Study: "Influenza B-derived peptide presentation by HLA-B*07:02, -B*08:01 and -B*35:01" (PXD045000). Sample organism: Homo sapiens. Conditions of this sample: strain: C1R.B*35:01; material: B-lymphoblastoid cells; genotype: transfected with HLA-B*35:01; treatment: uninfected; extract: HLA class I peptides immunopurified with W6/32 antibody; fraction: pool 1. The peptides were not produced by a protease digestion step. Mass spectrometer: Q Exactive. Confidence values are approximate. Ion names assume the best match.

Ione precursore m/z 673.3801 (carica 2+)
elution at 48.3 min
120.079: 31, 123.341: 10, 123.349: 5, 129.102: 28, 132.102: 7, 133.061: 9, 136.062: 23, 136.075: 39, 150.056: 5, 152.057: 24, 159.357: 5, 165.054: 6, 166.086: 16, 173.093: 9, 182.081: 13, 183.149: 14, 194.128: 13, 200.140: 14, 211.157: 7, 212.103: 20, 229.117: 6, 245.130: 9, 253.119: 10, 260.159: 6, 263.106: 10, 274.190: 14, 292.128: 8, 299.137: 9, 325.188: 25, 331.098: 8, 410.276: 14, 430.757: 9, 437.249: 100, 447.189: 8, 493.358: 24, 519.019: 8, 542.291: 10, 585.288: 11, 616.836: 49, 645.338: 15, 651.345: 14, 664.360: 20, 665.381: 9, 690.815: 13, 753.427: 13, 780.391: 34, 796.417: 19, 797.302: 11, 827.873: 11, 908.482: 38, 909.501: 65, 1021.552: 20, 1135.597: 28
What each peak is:
182.081	y1
437.249	y3
651.345	y5
780.391	y6
908.482	y7
1021.552	y8
1135.597	y9
616.836	y10^2+
325.188	b3
909.501	b8
183.149	a2
664.360	p-18^2+
212.103	internal-PN
229.117	internal-EV
136.075	immonium Y
Top hit: LPNLKEVDVRY - confident
Modified residues: none
Molecular formula: C61H100N16O18
Monoisotopic mass: 1344.7402 Da
Precursor mass error: +4.1 ppm
Intensity explained: 51%
Bonds covered: 8 of 10
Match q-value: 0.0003
Species: Homo sapiens
Residues the ladder does not order: V7-D8, V9-R10